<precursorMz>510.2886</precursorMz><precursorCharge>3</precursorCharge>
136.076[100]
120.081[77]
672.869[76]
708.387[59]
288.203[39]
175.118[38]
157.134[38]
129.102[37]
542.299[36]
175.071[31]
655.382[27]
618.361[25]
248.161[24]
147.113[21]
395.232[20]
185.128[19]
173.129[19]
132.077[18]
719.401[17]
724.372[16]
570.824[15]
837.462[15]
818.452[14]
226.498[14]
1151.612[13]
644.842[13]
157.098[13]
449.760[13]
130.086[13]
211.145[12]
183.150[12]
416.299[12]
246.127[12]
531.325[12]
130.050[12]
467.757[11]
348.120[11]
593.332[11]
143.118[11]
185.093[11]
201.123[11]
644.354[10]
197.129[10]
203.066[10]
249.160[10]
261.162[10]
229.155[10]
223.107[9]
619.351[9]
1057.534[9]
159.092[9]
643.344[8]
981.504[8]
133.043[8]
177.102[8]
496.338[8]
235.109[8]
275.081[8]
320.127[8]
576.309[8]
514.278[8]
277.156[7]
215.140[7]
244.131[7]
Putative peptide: LAGFLEVRPEELR (99%)
Formula: C69H113N19O20
Monoisotopic mass: 1527.8409 Da
Precursor mass error: +2.0 ppm
Protein: Eukaryotic translation initiation factor 3 subunit L (SEUCBS140593_008625, A0ABP0CPK2)
Protein positions: 402-414
Measured neutral mass: 1527.844 Da
Order not fixed by the main ion series: V7-R8, P9-E11
Peak identities:
120.081	F immonium
157.134	a2
175.118	y1
185.128	b2
288.203	y2
449.760	y7++
514.278	y8++
570.824	y9++
643.344	y5
644.354	y10++
672.869	y11++
708.387	y12++
Looks chimeric with: NC(cam)LTNFHGLDFTSDKLR/4 at m/z 510.25, with b2 275.081, y3 416.299, y4 531.325, y5 618.361, y6 719.401, y8 981.504, y10 1151.612

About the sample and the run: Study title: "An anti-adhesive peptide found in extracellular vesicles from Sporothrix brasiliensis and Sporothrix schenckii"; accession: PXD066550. The sample was prepared from Sporothrix sp. Extracellular vesicles were isolated from two sporotrichosis agents, Sporothrix brasiliensis and Sporothrix schenckii, grown on solid medium, and their protein cargo was characterised by label-free proteomics to find shared and species-specific components. Three biological replicates per species were run, mostly in technical duplicate. EVs lyophilized, bead-lysed in 8 M urea, reduced (DTT), alkylated (iodoacetamide), trypsin-digested, stage-tip desalted; nanoLC C18 90-min gradient on Orbitrap Exploris 480, DDA with HCD. Protein cleavage by trypsin. For these measurements the instrument was Orbitrap Exploris 480 and fragmentation was done by HCD.